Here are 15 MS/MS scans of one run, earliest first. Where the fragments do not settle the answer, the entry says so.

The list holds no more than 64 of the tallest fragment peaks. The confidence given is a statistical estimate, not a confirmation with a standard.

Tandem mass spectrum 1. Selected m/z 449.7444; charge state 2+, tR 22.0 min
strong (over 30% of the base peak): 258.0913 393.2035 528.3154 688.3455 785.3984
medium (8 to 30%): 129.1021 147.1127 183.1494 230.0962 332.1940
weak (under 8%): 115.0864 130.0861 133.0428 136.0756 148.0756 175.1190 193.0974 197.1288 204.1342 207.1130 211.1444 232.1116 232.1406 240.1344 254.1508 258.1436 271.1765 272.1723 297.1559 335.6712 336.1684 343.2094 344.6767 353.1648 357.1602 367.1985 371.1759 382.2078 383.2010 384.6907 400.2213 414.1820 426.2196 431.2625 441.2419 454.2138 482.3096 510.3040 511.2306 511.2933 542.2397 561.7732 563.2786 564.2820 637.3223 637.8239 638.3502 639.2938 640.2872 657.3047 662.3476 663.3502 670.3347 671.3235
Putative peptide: LPC[Carbamidomethyl]PVGQK
ID confidence: 99%
Peak identities: 147.1127 y1 +K, 332.1940 y3 +GQ, 431.2625 y4 +V, 528.3154 y5 +P, 688.3455 y6 +C[Carbamidomethyl], 344.6767 y6^2, 785.3984 y7 +P, 393.2035 y7^2, 211.1444 b2 +LP, 371.1759 b3 +C[Carbamidomethyl], 129.1021 y1-H2O, 130.0861 y1-NH3, 258.1436 y2-NH3, 511.2933 y5-NH3, 671.3235 y6-NH3, 384.6907 y7-NH3^2, 353.1648 b3-H2O, 183.1494 a2, 197.1288 internal PV, 230.0962 internal PC[Carbamidomethyl]-CO, 254.1508 internal PVG, 258.0913 internal PC[Carbamidomethyl], 357.1602 internal C[Carbamidomethyl]PV, 382.2078 internal PVGQ, 414.1820 internal C[Carbamidomethyl]PVG, 454.2138 internal PC[Carbamidomethyl]PV, 511.2306 internal PC[Carbamidomethyl]PVG, 639.2938 internal PC[Carbamidomethyl]PVGQ, 133.0428 immonium C(cam)

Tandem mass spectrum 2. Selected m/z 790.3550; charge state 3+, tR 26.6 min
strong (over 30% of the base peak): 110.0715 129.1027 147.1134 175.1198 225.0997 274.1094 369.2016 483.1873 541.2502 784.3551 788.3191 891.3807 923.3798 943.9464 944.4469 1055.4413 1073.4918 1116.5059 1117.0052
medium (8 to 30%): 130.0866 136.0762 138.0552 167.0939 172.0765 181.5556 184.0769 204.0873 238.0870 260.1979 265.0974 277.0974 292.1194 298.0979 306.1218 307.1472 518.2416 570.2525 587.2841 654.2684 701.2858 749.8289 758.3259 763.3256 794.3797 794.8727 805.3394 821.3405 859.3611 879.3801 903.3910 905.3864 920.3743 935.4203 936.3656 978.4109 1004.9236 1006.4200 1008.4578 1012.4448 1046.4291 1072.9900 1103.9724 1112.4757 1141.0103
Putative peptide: HSEEPSDQSSSYRPEEYTIK
ID confidence: 90%
Peak identities: 147.1134 y1 +K, 260.1979 y2 +I, 943.9464 y16^2, 1008.4578 y17^2 +E, 1072.9900 y18^2 +E, 1116.5059 y19^2 +S, 225.0997 b2 +HS, 483.1873 b4 +EE, 923.3798 b16^2, 1004.9236 b17^2 +Y, 1055.4413 b18^2 +T, 129.1027 y1-H2O, 130.0866 y1-NH3, 1046.4291 b18-H2O^2, 784.3551 precursor-H2O^3, 110.0715 immonium H, 136.0762 immonium Y, 944.4469 y16^2 M+1, 1073.4918 y18^2 M+1, 1117.0052 y19^2 M+1

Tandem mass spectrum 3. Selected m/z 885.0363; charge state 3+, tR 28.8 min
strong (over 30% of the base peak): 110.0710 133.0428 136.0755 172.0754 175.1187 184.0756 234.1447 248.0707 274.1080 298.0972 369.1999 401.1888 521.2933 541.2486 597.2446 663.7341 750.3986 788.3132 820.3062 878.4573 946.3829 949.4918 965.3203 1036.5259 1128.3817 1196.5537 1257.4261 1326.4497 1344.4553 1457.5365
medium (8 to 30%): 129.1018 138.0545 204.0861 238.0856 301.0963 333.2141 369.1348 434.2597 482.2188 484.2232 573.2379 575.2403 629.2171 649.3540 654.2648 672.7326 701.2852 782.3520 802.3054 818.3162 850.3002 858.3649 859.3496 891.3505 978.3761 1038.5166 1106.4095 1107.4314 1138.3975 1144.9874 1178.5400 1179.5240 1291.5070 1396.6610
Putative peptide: SRGNC[Carbamidomethyl]C[Carbamidomethyl]DDYESLC[Carbamidomethyl]SAQTQSTVSK
ID confidence: 99%
Peak identities: 234.1447 y2 +SK, 333.2141 y3 +V, 434.2597 y4 +T, 521.2933 y5 +S, 649.3540 y6 +Q, 750.3986 y7 +T, 878.4573 y8 +Q, 949.4918 y9 +A, 1036.5259 y10 +S, 1196.5537 y11 +C[Carbamidomethyl], 1396.6610 y13 +SL, 575.2403 b5, 850.3002 b7 +C[Carbamidomethyl]D, 965.3203 b8 +D, 1128.3817 b9 +Y, 1257.4261 b10 +E, 629.2171 b10^2, 1344.4553 b11 +S, 672.7326 b11^2, 1457.5365 b12 +L, 129.1018 y1-H2O, 1178.5400 y11-H2O, 1179.5240 y11-NH3, 1326.4497 b11-H2O, 248.0707 internal C[Carbamidomethyl]S, 133.0428 immonium C(cam), 136.0755 immonium Y

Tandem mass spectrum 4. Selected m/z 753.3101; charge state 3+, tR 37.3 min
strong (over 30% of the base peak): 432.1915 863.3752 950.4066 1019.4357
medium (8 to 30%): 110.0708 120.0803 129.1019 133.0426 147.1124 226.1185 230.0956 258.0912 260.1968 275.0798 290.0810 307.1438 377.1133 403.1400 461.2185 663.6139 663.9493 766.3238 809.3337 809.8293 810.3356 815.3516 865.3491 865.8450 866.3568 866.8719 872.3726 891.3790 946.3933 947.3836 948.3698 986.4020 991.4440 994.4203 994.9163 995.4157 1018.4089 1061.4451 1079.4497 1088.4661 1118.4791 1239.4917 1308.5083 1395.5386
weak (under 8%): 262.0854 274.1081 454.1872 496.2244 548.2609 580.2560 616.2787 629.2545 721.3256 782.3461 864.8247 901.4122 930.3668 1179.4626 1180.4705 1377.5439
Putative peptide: VGC[Carbamidomethyl]HPTYGFC[Carbamidomethyl]ESPGEC[Carbamidomethyl]IC[Carbamidomethyl]K
ID confidence: 99%
Peak identities: 147.1124 y1 +K, 307.1438 y2 +C[Carbamidomethyl], 580.2560 y4 +C[Carbamidomethyl]I, 766.3238 y6 +GE, 863.3752 y7 +P, 432.1915 y7^2, 950.4066 y8 +S, 1079.4497 y9 +E, 1239.4917 y10 +C[Carbamidomethyl], 454.1872 b4, 815.3516 b7 +PTY, 872.3726 b8 +G, 1019.4357 b9 +F, 1179.4626 b10 +C[Carbamidomethyl], 1308.5083 b11 +E, 1395.5386 b12 +S, 1061.4451 y9-H2O, 1377.5439 b12-H2O, 129.1019 a2, 991.4440 a9, 262.0854 internal C[Carbamidomethyl]E-CO, 290.0810 internal C[Carbamidomethyl]E, 377.1133 internal C[Carbamidomethyl]ES, 110.0708 immonium H, 120.0803 immonium F, 133.0426 immonium C(cam), 1180.4705 b10 M+1

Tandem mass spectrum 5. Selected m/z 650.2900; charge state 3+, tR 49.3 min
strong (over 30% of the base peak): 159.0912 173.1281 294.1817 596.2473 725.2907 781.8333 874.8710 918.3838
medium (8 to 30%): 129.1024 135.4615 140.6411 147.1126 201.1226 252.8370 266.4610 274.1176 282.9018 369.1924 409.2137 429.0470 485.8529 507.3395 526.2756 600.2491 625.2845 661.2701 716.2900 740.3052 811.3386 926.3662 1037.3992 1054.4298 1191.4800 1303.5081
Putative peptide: ISWLEEHQDADSEDFK
ID confidence: 99%
Peak identities: 147.1126 y1 +K, 294.1817 y2 +F, 409.2137 y3 +D, 625.2845 y5 +SE, 740.3052 y6 +D, 811.3386 y7 +A, 926.3662 y8 +D, 1054.4298 y9 +Q, 1191.4800 y10 +H, 596.2473 y10^2, 725.2907 y12^2 +EE, 781.8333 y13^2 +L, 874.8710 y14^2 +W, 918.3838 y15^2 +S, 201.1226 b2 +IS, 129.1024 y1-H2O, 1037.3992 y9-NH3, 1303.5081 y11-NH3, 716.2900 y12-H2O^2, 369.1924 b3-H2O, 173.1281 a2, 274.1176 internal SW, 159.0912 immonium W

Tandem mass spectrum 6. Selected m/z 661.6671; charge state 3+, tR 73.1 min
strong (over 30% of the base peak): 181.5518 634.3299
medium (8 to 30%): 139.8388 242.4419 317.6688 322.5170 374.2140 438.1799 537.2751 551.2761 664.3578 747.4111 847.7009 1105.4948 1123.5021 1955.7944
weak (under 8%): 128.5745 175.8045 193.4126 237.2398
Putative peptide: WNHIIPC[Carbamidomethyl]DSILPFNTR
ID confidence: 90%
Peak identities: 537.2751 y4, 634.3299 y5 +P, 317.6688 y5^2, 747.4111 y6 +L, 374.2140 y6^2, 438.1799 b3 +WNH, 551.2761 b4 +I, 664.3578 b5 +I, 1123.5021 b9, 1105.4948 b9-H2O

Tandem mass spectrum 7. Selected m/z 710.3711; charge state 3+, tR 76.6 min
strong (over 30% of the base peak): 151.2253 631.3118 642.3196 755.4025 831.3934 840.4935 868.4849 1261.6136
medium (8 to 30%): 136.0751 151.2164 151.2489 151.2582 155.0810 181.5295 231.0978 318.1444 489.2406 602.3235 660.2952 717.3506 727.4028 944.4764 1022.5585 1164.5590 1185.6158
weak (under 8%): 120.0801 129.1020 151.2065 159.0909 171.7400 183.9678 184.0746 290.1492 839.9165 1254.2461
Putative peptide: RNELELIPGYLNDIGQER
ID confidence: 99%
Peak identities: 489.2406 y4, 602.3235 y5 +I, 717.3506 y6 +D, 831.3934 y7 +N, 944.4764 y8 +L, 1164.5590 y10 +GY, 1261.6136 y11 +P, 631.3118 y11^2, 642.3196 b5, 755.4025 b6 +L, 868.4849 b7 +I, 1022.5585 b9 +PG, 1185.6158 b10 +Y, 727.4028 a6, 840.4935 a7, 155.0810 internal PG, 318.1444 internal PGY, 660.2952 internal PGYLND, 136.0751 immonium Y

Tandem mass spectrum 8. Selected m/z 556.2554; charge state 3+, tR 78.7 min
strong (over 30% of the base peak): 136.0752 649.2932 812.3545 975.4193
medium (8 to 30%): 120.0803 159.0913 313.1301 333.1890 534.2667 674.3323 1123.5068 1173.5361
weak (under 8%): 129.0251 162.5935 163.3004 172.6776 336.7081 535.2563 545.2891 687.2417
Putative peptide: LTGSWFYYDNSWK
ID confidence: 90%
Peak identities: 333.1890 y2 +WK, 534.2667 y4 +NS, 649.2932 y5 +D, 812.3545 y6 +Y, 975.4193 y7 +Y, 674.3323 b6-H2O, 120.0803 immonium F, 136.0752 immonium Y, 159.0913 immonium W

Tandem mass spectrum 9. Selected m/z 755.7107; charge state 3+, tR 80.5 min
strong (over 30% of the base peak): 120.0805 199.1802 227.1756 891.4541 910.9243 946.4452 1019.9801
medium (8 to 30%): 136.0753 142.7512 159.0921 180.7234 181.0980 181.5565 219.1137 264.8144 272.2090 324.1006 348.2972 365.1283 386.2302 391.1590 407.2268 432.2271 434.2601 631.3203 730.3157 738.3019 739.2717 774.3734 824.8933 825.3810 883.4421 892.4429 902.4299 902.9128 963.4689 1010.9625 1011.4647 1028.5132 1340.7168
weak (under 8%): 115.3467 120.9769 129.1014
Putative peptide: IIFAGDTYENLHGWVDSSLK
ID confidence: 90%
Peak identities: 434.2601 y4, 891.4541 y8, 1028.5132 y9 +H, 774.3734 y13^2, 824.8933 y14^2 +T, 910.9243 y16^2 +GD, 946.4452 y17^2 +A, 1019.9801 y18^2 +F, 227.1756 b2 +II, 129.1014 y1-H2O, 631.3203 y6-NH3, 1010.9625 y18-H2O^2, 1011.4647 y18-NH3^2, 199.1802 a2, 219.1137 internal FA, 391.1590 internal FAGD, 120.0805 immonium F, 136.0753 immonium Y, 159.0921 immonium W

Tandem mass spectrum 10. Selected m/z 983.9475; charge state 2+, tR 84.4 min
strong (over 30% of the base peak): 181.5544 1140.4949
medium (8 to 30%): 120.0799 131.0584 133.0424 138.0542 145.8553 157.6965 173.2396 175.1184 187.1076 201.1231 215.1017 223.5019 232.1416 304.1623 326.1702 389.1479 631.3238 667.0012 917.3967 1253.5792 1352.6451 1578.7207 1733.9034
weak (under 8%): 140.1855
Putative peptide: DIC[Carbamidomethyl]PEVIPTMFSTGDER
ID confidence: 90%
Peak identities: 175.1184 y1 +R, 304.1623 y2 +E, 1140.4949 y10, 1253.5792 y11 +I, 1352.6451 y12 +V, 389.1479 b3 +DIC[Carbamidomethyl], 201.1231 a2, 326.1702 internal PEV, 120.0799 immonium F, 133.0424 immonium C(cam)

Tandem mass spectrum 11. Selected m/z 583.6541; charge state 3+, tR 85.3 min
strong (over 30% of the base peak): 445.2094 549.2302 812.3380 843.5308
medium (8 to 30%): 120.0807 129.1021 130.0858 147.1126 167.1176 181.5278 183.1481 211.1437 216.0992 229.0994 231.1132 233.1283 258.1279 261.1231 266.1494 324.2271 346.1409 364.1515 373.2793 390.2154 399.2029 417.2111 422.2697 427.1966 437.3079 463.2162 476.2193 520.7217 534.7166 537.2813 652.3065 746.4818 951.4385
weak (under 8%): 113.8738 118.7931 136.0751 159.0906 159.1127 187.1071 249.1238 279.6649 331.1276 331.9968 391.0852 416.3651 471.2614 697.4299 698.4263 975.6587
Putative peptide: EFSVLDSQPYPILLK
ID confidence: 90%
Peak identities: 147.1126 y1 +K, 373.2793 y3 +LL, 746.4818 y6 +YPI, 843.5308 y7 +P, 422.2697 y7^2, 364.1515 b3 +EFS, 463.2162 b4 +V, 129.1021 y1-H2O, 130.0858 y1-NH3, 346.1409 b3-H2O, 445.2094 b4-H2O, 249.1238 a2, 324.2271 internal PIL, 437.3079 internal PILL, 471.2614 internal PYPI, 697.4299 internal PYPILL, 120.0807 immonium F, 136.0751 immonium Y

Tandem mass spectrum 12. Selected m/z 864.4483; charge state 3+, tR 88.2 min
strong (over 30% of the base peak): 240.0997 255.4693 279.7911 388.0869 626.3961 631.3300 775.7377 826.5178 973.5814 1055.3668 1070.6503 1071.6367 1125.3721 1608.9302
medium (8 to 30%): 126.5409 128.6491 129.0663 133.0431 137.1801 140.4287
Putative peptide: EQDYFYHPLINTPFSLGIALPR
ID confidence: 60%
Peak identities: 626.3961 y6, 826.5178 y8 +SL, 973.5814 y9 +F, 1070.6503 y10 +P, 1608.9302 y15, 240.0997 b2-H2O

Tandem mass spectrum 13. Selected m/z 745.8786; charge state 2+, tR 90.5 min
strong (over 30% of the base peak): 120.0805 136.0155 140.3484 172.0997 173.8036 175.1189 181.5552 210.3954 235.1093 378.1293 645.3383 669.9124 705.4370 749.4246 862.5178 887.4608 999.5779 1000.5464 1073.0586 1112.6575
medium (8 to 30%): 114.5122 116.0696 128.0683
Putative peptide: DFDILLEPMEIR
ID confidence: 90%
Peak identities: 175.1189 y1 +R, 645.3383 y5, 887.4608 y7 +LE, 1000.5464 y8 +L, 378.1293 b3 +DFD, 235.1093 a2, 120.0805 immonium F

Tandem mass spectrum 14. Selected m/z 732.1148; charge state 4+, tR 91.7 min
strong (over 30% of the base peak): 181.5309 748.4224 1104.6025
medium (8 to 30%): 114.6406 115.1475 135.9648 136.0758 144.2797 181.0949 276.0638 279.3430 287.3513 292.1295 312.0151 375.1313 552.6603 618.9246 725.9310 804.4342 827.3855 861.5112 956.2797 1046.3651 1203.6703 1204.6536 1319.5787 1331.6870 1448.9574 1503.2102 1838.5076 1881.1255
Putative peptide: VSEETIEGVC[Carbamidomethyl]DVIYQVNELPEYIVK
ID confidence: 60%
Peak identities: 748.4224 y6, 861.5112 y7 +L, 1104.6025 y9 +NE, 1203.6703 y10 +V, 804.4342 y13^2 +IYQ, 827.3855 b8-H2O, 136.0758 immonium Y

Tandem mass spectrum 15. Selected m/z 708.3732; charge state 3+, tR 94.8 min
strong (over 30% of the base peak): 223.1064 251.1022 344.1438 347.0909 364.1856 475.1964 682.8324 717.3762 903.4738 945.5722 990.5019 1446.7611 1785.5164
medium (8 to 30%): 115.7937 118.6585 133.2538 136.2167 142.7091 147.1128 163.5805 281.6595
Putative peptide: SYIISIIDDLSSVEELAQK
ID confidence: 90%
Peak identities: 147.1128 y1 +K, 717.3762 y6, 903.4738 y8 +SV, 990.5019 y9 +S, 251.1022 b2 +SY, 364.1856 b3 +I, 223.1064 a2, 344.1438 internal IDD

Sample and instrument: The sample under study is from Lepeophtheirus salmonis. Sample conditions: material: cement (egg string material); time: adult female; extract: SDS-PAGE gel band at 100 kDa. The peptides result from digestion with trypsin. Mass spectrometer: Orbitrap Eclipse. Fragmentation method: HCD.